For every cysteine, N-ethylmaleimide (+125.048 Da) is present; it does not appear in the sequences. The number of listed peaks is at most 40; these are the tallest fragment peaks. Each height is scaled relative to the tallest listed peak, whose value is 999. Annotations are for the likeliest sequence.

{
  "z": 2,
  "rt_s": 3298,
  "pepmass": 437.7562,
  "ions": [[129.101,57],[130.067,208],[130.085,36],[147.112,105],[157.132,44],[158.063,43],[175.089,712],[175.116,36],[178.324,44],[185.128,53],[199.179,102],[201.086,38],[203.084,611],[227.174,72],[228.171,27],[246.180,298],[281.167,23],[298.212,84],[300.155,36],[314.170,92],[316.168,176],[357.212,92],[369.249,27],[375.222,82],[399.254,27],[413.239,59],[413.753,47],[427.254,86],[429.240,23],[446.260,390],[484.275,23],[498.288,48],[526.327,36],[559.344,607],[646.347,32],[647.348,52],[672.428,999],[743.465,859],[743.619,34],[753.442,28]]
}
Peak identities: 147.11: y1; 246.18: y2; 375.22: y3; 446.26: y4; 559.34: y5; 672.43: y6; 743.47: y7; 203.08: b2; 316.17: b3; 129.10: y1-H2O; 130.09: y1-NH3; 228.17: y2-H2O; 357.21: y3-H2O; 175.09: a2; 429.24: prec-NH3++; 157.13: AL-CO internal; 185.13: AL internal; 199.18: LL-CO internal; 201.09: AE internal; 227.17: LL internal; 298.21: ALL internal; 300.16: AEV internal; 314.17: LAE internal; 369.25: ALLA internal; 413.24: LAEV internal; 427.25: LLAE internal
Candidates: {"MALLAEVK": "99%"}
Mods: none
Molecular formula: C39H71N9O11S
Calculated mass: 873.4994 Da
Matched intensity: 89%
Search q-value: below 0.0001
Specificity: one end was not made by the enzyme

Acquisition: The study covers Yarrowia lipolytica and Rhodotorula toruloides. Conditions of this sample: strain: IFO0880; material: cells; method: label-free data-dependent acquisition, Orbitrap Fusion Lumos. Digestion protease: trypsin. The peptide ions were fragmented by HCD.